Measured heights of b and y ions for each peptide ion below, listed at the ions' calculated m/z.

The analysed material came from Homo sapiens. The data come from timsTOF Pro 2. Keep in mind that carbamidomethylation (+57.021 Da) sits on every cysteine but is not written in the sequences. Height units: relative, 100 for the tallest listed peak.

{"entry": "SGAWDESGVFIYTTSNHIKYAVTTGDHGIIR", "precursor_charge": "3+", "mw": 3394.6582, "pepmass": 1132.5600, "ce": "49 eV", "mz": [485.259, 517.204, 595.367, 733.279, 767.416, 868.464, 889.369, 969.511, 1036.437, 1068.580, 1124.079, 1129.032, 1180.621, 1254.156, 1303.690, 1332.201, 1401.156, 1497.751, 1498.197], "abundance": [47.5, 54.2, 62.7, 66.1, 45.8, 64.4, 44.1, 16.9, 66.1, 16.9, 96.6, 42.4, 100.0, 74.6, 45.8, 94.9, 37.3, 16.9, 71.2], "ion": ["y9^2", "b5", "y5", "b7", "y7", "y8", "b9", "y9", "b10", "y10", "y20^2", "b20^2", "y21^2", "y22^2", "y23^2", "y24^2", "b26^2", "y27^2", "b28^2"]}

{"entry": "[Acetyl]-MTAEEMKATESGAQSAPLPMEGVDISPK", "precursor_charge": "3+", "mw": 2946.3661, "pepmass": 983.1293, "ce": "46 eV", "mz": [331.198, 444.282, 467.704, 475.186, 536.771, 559.309, 604.228, 626.265, 677.358, 715.398, 797.840, 844.441, 975.482, 1035.448, 1072.534, 1164.491, 1251.523, 1282.671, 1308.545, 1379.582], "abundance": [10.4, 53.1, 49.0, 45.8, 100.0, 27.1, 37.5, 62.5, 41.7, 65.6, 21.9, 50.0, 45.8, 60.4, 22.9, 37.5, 25.0, 27.1, 38.5, 42.7], "ion": ["y3", "y4", "b8^2", "b4", "y10^2", "y5", "b5", "b11^2", "y13^2", "y7", "b15^2", "y8", "y9", "b9", "y10", "b10", "b11", "y12", "b12", "b13"]}

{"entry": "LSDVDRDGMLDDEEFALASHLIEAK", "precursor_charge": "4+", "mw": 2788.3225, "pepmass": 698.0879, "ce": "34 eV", "mz": [218.150, 316.150, 347.193, 355.713, 399.229, 401.190, 415.219, 429.701, 434.748, 460.277, 491.290, 495.221, 526.809, 530.246, 551.763, 573.361, 600.343, 609.277, 664.864, 666.790, 710.420, 729.385, 786.899, 795.833, 797.452, 801.374, 844.412, 858.395, 868.489, 900.954, 961.428, 981.573, 989.436, 994.985, 1052.499, 1052.610, 1102.520, 1108.992, 1130.549, 1165.534, 1188.063, 1199.678, 1217.547, 1222.076, 1328.721, 1332.574, 1338.626, 1572.790, 1590.659, 1687.817], "abundance": [21.0, 47.7, 14.8, 16.9, 32.9, 32.1, 18.5, 16.9, 27.6, 48.6, 51.4, 33.3, 65.0, 8.6, 4.5, 57.6, 62.9, 17.7, 16.5, 21.8, 53.5, 4.1, 48.6, 26.8, 100.0, 17.3, 32.1, 40.3, 88.1, 4.9, 5.3, 29.6, 81.9, 25.9, 21.4, 49.0, 4.1, 8.6, 4.1, 17.7, 13.6, 38.7, 21.8, 4.1, 4.1, 18.5, 8.6, 14.4, 30.9, 4.1], "ion": ["y2", "b3", "y3", "y6^2", "y7^2", "b7^2", "b4", "b8^2", "y8^2", "y4", "y9^2", "b9^2", "y10^2", "b5", "b10^2", "y5", "y11^2", "b11^2", "y12^2", "b12^2", "y6", "y13^2", "y14^2", "b14^2", "y7", "b7", "y15^2", "b8", "y8", "y16^2", "b17^2", "y9", "b9", "y18^2", "y19^2", "y10", "b10", "b20^2", "y20^2", "b21^2", "y21^2", "y11", "b11", "b22^2", "y12", "b12", "y24^2", "y14", "b14", "y15"]}

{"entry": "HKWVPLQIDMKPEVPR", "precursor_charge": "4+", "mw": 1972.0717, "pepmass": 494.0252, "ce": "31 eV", "mz": [266.161, 363.219, 371.240, 428.739, 445.256, 452.240, 500.283, 542.795, 551.309, 597.336, 648.362, 725.430, 761.446, 856.471, 971.498, 1084.582], "abundance": [22.4, 35.2, 59.2, 5.6, 27.4, 11.7, 27.4, 29.1, 7.8, 100.0, 15.1, 5.6, 6.1, 6.7, 11.7, 15.1], "ion": ["b2", "y6^2", "y3", "y7^2", "b7^2", "b3", "y4", "y9^2", "b4", "y5", "b5", "y6", "b6", "y7", "y8", "y9"]}

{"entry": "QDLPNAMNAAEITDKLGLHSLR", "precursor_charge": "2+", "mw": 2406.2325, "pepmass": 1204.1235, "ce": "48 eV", "mz": [288.203, 682.399, 923.578, 1139.653, 1268.594, 1484.669], "abundance": [82.6, 58.0, 44.9, 100.0, 14.5, 33.3], "ion": ["y2", "y6", "y8", "y10", "b12", "b14"]}

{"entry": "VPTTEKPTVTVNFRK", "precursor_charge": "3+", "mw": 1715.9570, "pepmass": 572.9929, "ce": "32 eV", "mz": [303.214, 382.724, 427.735, 432.259, 450.282, 482.782, 528.266, 531.309, 564.325, 595.356, 634.348, 656.361, 663.394, 710.401, 760.925, 764.441, 863.510, 964.557, 1061.610, 1189.705, 1419.795], "abundance": [100.0, 53.8, 97.5, 67.5, 67.5, 72.5, 12.5, 88.8, 51.3, 81.2, 12.5, 25.0, 18.8, 80.0, 66.3, 71.2, 80.0, 55.0, 83.7, 57.5, 13.7], "ion": ["y2", "y6^2", "b8^2", "y7^2", "y3", "y8^2", "b5", "y9^2", "y4", "y10^2", "b12^2", "b6", "y5", "y12^2", "y13^2", "y6", "y7", "y8", "y9", "y10", "y12"]}

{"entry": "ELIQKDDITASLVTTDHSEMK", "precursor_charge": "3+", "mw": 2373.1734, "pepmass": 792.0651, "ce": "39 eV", "mz": [316.147, 424.184, 494.228, 524.242, 631.287, 847.361, 948.409, 955.509, 1047.478, 1114.541], "abundance": [52.1, 38.4, 61.6, 60.3, 100.0, 27.4, 43.8, 30.1, 76.7, 19.2], "ion": ["y5^2", "y7^2", "y4", "y9^2", "y5", "y7", "y8", "b8", "y9", "b20^2"]}

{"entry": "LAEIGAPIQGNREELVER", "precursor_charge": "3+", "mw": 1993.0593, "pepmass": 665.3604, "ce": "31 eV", "mz": [185.128, 304.162, 314.171, 323.182, 403.230, 427.255, 465.754, 484.277, 516.314, 522.775, 551.286, 555.314, 615.315, 645.357, 671.857, 720.384, 755.902, 774.399, 784.413, 840.955, 905.476, 940.995, 1439.760, 1510.797], "abundance": [8.8, 15.1, 55.2, 10.6, 18.5, 15.2, 1.8, 2.1, 10.0, 8.1, 27.2, 1.8, 21.1, 9.3, 4.7, 38.9, 30.5, 4.7, 100.0, 48.8, 28.9, 11.3, 8.1, 1.8], "ion": ["b2", "y2", "b3", "y5^2", "y3", "b4", "y7^2", "b5", "y4", "y8^2", "y9^2", "b6", "y10^2", "y5", "y11^2", "y12^2", "y13^2", "y6", "y14^2", "y15^2", "y16^2", "y17^2", "y12", "y13"]}

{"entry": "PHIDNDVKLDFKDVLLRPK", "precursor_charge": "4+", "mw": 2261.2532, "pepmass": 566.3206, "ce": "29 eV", "mz": [348.203, 400.267, 420.769, 463.230, 513.351, 516.777, 558.350, 574.291, 577.273, 615.864, 626.435, 647.825, 672.406, 692.300, 711.872, 725.503, 736.453, 785.988, 791.368, 840.530, 875.462, 958.036, 968.625, 1115.693, 1147.574, 1230.720], "abundance": [28.6, 52.1, 59.3, 81.4, 100.0, 10.0, 62.2, 7.1, 15.0, 21.4, 94.3, 20.7, 16.4, 40.0, 35.7, 45.7, 24.3, 23.6, 56.4, 57.9, 28.6, 8.6, 26.4, 15.7, 7.1, 10.0], "ion": ["b3", "y3", "y7^2", "b4", "y4", "b9^2", "y9^2", "b10^2", "b5", "y10^2", "y5", "b11^2", "y11^2", "b6", "b12^2", "y6", "y12^2", "y13^2", "b7", "y7", "b15^2", "y16^2", "y8", "y9", "b10", "y10"]}

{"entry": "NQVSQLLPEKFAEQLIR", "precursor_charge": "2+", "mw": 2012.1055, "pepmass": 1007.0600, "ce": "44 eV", "mz": [401.287, 670.352, 783.436, 1009.531, 1230.684, 1343.768, 1584.911], "abundance": [16.7, 16.7, 18.3, 100.0, 38.3, 36.7, 70.0], "ion": ["y3", "b6", "b7", "b9", "y10", "y11", "y13"]}